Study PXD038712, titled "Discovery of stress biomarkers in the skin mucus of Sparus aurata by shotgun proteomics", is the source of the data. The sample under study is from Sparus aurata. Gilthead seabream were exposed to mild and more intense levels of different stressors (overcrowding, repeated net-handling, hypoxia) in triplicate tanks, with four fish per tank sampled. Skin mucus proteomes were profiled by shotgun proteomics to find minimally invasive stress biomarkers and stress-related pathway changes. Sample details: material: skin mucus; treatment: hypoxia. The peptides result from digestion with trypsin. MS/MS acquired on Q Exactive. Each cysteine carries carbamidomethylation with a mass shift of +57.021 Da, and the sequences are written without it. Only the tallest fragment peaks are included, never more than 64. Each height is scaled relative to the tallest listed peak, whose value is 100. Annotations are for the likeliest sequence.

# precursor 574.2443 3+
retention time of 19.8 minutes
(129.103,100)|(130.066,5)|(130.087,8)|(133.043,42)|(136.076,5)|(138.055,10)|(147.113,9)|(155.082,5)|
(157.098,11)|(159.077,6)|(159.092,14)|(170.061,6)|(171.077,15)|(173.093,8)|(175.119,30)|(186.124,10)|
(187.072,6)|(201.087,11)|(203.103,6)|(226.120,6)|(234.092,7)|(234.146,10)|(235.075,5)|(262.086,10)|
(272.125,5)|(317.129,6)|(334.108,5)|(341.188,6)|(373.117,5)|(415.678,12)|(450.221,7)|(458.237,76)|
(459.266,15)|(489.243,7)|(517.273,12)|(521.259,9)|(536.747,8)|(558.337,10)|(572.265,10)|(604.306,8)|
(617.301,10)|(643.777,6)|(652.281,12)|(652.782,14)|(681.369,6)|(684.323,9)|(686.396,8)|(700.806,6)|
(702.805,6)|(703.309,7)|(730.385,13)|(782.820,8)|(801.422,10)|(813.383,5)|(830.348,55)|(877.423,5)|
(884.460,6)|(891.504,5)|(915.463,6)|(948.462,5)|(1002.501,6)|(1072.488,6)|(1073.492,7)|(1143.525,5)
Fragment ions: 129.103 [a2]; 458.237 [y4]; 830.348 [y7]; 133.043 [imm(C(cam))]; 175.119 [y1]; 652.782 [y12^2+ isotope]; 652.281 [y12^2+]; 415.678 [y7^2+]; 157.098 [b2]; 572.265 [y11^2+]; 262.086 [internal CT]; 186.124 [internal GK]; 536.747 [y10^2+]; 782.820 [y14^2+]; 703.309 [y13^2+ isotope]; 234.092 [internal CT-CO]; 1073.492 [y10 isotope]; 187.072 [internal AD]; 317.129 [b3]; 159.077 [internal AD-CO]; 1072.488 [y10]; 702.805 [y13^2+]; 1143.525 [y11]; 373.117 [internal PCD]
Best candidate: GVCTCAGGKPCDPADR
P(correct): 99%
Modifications: only the fixed ones; Molecular formula: C66H109N23O25S3; Mass error: -1.0 ppm; Backbone bonds with an ion: 8 of 15; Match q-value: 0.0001